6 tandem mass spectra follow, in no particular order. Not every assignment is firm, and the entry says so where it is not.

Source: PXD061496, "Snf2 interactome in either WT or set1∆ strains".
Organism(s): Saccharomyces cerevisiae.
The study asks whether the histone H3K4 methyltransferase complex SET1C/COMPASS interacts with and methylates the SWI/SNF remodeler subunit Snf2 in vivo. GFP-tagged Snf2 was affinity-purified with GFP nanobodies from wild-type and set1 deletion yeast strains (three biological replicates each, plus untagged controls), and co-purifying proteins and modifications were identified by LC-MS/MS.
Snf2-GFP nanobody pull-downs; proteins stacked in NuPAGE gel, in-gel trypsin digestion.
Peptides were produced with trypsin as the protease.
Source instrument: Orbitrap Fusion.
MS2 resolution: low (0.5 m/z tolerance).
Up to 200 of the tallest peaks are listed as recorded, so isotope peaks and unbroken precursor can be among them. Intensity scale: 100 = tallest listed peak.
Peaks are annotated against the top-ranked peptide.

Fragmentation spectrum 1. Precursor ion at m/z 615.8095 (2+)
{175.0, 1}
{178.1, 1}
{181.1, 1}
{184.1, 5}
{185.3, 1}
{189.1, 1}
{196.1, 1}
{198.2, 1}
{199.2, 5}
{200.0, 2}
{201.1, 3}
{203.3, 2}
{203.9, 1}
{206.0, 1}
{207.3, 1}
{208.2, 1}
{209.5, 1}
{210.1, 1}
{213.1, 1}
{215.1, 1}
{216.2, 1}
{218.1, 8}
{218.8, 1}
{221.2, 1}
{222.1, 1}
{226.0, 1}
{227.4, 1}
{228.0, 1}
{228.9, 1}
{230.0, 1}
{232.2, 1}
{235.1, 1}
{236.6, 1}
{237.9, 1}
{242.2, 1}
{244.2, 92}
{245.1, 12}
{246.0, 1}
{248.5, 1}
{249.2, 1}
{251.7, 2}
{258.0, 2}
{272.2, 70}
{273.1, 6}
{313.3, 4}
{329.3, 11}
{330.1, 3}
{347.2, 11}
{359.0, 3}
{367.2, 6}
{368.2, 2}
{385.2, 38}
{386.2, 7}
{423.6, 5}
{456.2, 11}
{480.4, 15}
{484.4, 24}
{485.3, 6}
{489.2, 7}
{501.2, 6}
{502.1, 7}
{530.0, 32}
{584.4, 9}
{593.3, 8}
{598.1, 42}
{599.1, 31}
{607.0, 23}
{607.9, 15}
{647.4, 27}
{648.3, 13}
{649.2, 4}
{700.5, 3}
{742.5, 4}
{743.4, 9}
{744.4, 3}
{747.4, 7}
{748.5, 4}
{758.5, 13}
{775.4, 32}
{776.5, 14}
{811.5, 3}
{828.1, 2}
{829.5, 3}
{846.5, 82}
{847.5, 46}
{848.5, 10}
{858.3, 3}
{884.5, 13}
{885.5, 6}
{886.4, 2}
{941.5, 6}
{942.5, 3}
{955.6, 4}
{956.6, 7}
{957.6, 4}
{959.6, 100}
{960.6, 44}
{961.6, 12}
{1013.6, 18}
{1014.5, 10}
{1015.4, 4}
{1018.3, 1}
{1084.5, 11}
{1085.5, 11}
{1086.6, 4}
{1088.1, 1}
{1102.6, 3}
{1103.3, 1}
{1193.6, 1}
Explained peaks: y2-NH3 = 201.1, y2 = 218.1, a2 = 244.2, b2 = 272.2, y3-H2O = 329.3, y3 = 347.2, b3-H2O = 367.2, b3 = 385.2, b3 iso1 = 386.2, b4 = 456.2, y8^2+ = 480.4, y4 = 484.4, y4 iso1 = 485.3, y9^2+ = 530.0, b5 = 584.4, precursor-H2O^2+ = 607.0, y5 = 647.4, y5 iso1 = 648.3, b6 = 747.4, b6 iso1 = 748.5, y6-NH3 = 758.5, y6 = 775.4, y6 iso1 = 776.5, y7-NH3 = 829.5, y7 = 846.5, y7 iso1 = 847.5, b7 = 884.5, b7 iso1 = 885.5, y8-H2O = 941.5, y8 = 959.6, y8 iso1 = 960.6, b8 = 1013.6, b8 iso1 = 1014.5, b9 = 1084.5
Peptide call: D(cam)VLAQYHEAK
Estimated confidence: 0.65
Runners-up: (cam)-DVLAQYHEAK [0.25]
Source protein: Transcription regulatory protein SNF6 (SNF6, P18888) | Measured neutral mass: 1229.604 Da

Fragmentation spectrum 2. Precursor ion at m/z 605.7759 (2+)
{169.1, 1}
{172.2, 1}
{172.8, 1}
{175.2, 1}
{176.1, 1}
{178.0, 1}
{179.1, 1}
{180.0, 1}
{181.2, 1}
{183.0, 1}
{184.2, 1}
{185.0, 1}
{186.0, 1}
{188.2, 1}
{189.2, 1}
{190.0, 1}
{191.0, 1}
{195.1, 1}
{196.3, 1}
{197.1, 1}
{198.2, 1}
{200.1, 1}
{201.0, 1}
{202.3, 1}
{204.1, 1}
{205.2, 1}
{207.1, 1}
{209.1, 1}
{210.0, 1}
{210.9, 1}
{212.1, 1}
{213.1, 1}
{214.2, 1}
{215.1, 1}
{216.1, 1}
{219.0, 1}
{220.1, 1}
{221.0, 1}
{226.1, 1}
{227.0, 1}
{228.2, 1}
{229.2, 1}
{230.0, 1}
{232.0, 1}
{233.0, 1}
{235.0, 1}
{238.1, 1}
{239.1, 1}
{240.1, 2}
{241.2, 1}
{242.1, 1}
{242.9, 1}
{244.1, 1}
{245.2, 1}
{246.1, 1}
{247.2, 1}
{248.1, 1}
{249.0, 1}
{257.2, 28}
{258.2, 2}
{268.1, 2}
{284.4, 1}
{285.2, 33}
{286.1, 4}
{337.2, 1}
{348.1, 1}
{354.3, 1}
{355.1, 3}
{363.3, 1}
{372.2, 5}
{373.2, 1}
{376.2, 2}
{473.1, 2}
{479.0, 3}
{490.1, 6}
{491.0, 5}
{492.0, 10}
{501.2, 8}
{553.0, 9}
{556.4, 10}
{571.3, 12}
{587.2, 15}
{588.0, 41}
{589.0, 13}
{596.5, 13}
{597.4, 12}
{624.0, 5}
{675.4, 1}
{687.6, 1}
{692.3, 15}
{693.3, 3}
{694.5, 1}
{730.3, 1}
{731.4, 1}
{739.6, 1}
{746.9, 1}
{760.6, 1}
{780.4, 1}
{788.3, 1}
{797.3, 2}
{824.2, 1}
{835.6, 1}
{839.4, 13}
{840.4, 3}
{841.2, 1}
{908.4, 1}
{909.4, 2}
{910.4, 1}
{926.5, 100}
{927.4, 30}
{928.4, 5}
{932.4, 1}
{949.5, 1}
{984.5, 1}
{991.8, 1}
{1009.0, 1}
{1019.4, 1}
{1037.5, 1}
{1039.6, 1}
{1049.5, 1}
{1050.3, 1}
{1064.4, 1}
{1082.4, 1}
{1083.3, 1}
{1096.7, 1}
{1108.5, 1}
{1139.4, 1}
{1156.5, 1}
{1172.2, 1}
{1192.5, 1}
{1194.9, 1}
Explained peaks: a2 = 257.2, b2 = 285.2, b3-NH3 = 355.1, b3 = 372.2, b3 iso1 = 373.2, y4 = 490.1, b4-H2O = 501.2, precursor-H2O^2+ = 596.5, y6 = 692.3, y7 = 839.4, y7 iso1 = 840.4, y8 = 926.5, y8 iso1 = 927.4
Peptide call: (cam)-NISFSDNNSR
Estimated confidence: 0.60
Runners-up: something unlisted [0.40]
Measured neutral mass: 1209.537 Da

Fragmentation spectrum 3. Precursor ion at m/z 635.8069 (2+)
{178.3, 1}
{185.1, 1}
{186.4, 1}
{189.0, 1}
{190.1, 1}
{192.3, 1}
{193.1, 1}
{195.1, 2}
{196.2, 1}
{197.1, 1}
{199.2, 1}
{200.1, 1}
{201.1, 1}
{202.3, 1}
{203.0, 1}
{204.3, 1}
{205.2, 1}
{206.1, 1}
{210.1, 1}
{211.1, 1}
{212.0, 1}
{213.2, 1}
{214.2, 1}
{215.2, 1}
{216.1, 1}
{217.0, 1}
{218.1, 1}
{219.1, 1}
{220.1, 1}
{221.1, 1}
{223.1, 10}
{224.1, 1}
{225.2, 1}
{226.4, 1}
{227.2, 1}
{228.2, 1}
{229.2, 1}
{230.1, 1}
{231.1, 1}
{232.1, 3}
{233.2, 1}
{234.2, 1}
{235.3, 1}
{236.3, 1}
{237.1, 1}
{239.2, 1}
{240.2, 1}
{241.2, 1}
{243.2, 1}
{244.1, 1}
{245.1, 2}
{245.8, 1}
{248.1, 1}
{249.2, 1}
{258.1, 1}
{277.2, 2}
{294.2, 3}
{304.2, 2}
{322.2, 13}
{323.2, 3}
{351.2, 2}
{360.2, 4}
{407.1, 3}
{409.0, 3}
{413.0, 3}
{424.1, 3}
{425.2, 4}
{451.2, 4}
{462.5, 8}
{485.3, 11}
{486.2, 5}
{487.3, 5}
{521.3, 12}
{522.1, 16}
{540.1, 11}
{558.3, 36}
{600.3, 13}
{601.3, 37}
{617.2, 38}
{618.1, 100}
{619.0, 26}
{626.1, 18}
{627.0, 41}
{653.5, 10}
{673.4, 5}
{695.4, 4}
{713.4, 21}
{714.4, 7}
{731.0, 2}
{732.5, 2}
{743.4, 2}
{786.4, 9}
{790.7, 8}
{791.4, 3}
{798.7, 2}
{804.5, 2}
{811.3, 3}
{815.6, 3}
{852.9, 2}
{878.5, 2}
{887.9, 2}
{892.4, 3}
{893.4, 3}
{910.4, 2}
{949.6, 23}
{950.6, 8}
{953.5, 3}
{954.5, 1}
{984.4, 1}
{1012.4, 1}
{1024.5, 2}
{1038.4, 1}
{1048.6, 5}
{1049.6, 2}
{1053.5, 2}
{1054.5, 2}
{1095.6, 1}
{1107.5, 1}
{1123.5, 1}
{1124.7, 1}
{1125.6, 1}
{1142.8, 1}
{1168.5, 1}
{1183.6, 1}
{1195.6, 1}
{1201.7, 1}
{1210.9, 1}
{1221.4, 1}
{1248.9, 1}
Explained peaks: b2 = 223.1, a3 = 294.2, b3 = 322.2, b4 = 485.3, y5 = 558.3, precursor-H2O^2+ = 627.0, y6 = 673.4, b6-H2O = 695.4, b6 = 713.4, b6 iso1 = 714.4, y7 = 786.4, y8 = 949.6, y8 iso1 = 950.6, y9 = 1048.6, y9 iso1 = 1049.6, b9 = 1053.5
Peptide call: (fo)-GHVYIDPNEAK
Estimated confidence: 0.85
Runners-up: something unlisted [0.15]
Explained intensity: 32% | Cleavages seen: 6 of 10 | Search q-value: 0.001 | Source protein: Eukaryotic translation initiation factor 3 subunit A (RPG1, P38249) | Measured neutral mass: 1269.599 Da

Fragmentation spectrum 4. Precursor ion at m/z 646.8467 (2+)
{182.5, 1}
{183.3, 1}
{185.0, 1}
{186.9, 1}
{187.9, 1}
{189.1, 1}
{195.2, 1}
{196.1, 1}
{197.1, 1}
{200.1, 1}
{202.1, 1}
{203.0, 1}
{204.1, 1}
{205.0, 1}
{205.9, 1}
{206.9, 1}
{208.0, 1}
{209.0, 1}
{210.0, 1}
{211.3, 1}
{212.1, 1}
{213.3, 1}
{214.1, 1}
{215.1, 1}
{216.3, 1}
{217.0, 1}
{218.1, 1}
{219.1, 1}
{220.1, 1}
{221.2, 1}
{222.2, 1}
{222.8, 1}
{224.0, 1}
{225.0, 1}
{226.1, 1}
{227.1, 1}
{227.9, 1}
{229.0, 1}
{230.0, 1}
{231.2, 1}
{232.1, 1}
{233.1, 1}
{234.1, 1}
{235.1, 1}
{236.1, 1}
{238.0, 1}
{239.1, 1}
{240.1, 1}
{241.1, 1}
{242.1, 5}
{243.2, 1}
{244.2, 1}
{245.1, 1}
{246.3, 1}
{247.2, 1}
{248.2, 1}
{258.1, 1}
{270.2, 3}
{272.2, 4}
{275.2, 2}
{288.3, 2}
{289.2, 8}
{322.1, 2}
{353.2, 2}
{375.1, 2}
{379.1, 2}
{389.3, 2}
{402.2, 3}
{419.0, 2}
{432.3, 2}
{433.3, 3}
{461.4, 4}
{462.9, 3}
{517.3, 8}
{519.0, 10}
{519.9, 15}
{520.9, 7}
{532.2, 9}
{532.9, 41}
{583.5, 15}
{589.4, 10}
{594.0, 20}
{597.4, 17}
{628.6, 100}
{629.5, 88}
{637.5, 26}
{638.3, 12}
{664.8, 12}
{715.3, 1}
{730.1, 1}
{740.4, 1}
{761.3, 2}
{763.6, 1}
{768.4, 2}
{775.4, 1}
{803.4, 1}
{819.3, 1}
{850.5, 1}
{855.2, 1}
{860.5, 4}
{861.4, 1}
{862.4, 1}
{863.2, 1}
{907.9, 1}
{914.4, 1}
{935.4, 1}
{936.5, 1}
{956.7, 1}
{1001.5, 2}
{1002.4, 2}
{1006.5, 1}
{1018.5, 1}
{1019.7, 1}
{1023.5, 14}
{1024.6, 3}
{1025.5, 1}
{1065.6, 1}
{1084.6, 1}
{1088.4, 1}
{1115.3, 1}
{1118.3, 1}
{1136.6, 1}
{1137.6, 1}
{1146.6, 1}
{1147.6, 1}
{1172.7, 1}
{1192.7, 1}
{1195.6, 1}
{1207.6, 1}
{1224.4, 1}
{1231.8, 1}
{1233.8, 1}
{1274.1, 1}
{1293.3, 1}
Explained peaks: a2 = 242.1, b2 = 270.2, y2 = 275.2, b3 = 433.3, b4 = 532.2, precursor-H2O^2+ = 637.5, y7 = 860.5, y7 iso1 = 861.4, y8 = 1023.5, y8 iso1 = 1024.6
Peptide call: (cam)-VLYVENQDKK
Estimated confidence: 0.25
Runners-up: something unlisted [0.75]
Measured neutral mass: 1291.679 Da

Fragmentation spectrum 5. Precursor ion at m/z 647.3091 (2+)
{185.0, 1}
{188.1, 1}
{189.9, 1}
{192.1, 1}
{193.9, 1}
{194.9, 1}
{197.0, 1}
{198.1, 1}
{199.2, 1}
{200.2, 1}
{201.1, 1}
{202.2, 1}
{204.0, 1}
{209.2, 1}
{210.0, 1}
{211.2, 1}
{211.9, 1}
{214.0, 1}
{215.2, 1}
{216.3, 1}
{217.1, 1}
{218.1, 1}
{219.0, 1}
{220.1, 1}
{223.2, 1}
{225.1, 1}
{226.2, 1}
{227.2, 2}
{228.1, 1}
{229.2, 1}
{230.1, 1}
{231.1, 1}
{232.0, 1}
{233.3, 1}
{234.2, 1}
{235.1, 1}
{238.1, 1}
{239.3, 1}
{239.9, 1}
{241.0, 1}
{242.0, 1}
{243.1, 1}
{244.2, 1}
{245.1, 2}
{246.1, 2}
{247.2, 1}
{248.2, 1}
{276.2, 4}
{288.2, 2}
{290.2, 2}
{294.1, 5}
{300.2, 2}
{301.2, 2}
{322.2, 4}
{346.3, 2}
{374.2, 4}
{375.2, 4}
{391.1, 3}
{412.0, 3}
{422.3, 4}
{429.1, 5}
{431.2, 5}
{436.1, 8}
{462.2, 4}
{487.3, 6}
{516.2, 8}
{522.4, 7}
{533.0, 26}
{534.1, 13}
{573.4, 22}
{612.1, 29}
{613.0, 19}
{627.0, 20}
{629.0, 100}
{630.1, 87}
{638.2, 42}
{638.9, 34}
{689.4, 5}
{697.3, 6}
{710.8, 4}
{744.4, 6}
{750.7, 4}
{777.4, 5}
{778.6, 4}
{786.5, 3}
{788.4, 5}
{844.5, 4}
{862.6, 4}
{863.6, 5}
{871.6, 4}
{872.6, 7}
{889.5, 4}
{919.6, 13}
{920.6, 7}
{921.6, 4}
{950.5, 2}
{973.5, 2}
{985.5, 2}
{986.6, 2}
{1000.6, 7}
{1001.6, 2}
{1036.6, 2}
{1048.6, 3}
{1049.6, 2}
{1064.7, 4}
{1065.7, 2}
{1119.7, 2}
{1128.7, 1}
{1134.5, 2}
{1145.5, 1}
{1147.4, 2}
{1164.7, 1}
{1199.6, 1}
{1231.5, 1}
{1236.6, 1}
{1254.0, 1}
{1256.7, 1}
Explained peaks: b2-H2O = 276.2, b2 = 294.1, y2 = 322.2, b3 = 422.3, a4 = 522.4, b4-NH3 = 533.0, precursor-H2O^2+ = 638.2, b5 = 697.3, y5 = 744.4, b6 = 844.5, y6 = 872.6, y7 = 1000.6, y7 iso1 = 1001.6
Peptide call: (fo)-HQQQFFQFR
Estimated confidence: 0.90
Explained intensity: 19% | Cleavages seen: 6 of 8 | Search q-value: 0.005 | Source protein: Beta-galactosidase (lacZ, P00722) | Measured neutral mass: 1292.604 Da

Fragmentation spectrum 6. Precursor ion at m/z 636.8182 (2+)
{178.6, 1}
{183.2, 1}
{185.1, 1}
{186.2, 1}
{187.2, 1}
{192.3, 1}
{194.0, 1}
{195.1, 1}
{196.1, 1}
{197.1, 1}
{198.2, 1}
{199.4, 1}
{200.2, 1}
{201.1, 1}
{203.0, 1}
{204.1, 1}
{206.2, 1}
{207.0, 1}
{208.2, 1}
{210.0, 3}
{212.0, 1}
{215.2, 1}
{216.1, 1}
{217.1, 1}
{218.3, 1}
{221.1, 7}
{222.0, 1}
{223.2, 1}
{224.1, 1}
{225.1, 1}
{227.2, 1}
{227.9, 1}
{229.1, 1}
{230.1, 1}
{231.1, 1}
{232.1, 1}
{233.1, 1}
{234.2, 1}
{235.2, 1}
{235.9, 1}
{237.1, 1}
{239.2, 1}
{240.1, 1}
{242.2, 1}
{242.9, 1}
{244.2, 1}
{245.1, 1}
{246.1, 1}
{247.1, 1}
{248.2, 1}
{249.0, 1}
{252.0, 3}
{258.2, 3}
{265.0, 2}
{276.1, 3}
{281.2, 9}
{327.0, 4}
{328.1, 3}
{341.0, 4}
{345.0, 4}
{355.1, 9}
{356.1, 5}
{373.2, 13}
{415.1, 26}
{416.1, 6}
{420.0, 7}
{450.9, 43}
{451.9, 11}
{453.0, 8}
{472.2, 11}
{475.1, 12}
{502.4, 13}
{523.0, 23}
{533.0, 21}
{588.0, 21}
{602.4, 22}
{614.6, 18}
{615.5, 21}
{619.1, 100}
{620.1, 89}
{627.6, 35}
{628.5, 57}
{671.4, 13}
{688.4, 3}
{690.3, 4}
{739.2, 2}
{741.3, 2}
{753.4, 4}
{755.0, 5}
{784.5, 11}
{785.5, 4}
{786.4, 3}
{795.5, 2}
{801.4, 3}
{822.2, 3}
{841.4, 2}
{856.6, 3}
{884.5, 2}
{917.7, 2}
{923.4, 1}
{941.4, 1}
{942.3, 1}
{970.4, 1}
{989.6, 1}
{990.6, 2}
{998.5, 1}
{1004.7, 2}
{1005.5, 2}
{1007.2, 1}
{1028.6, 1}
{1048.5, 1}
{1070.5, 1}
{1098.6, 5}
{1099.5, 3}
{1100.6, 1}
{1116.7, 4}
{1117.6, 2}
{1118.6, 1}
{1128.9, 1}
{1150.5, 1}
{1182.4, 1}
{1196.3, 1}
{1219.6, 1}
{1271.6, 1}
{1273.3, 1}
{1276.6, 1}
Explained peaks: b2 = 258.2, b3-H2O = 355.1, b3 = 373.2, y8^2+ = 450.9, b4 = 472.2, y4 = 502.4, precursor-H2O^2+ = 627.6, y6-NH3 = 671.4, y6 = 688.4, b7-H2O = 753.4, y7-NH3 = 784.5, y7-NH3 iso1 = 785.5, y7 = 801.4, b10 = 1098.6, b10 iso1 = 1099.5
Peptide call: (fo)-TQDVLGENGRR
Estimated confidence: 0.80
Runners-up: T(fo)QDVLGENGRR [0.10]
Source protein: Small ribosomal subunit protein uS3 (RPS3, P05750) | Measured neutral mass: 1271.622 Da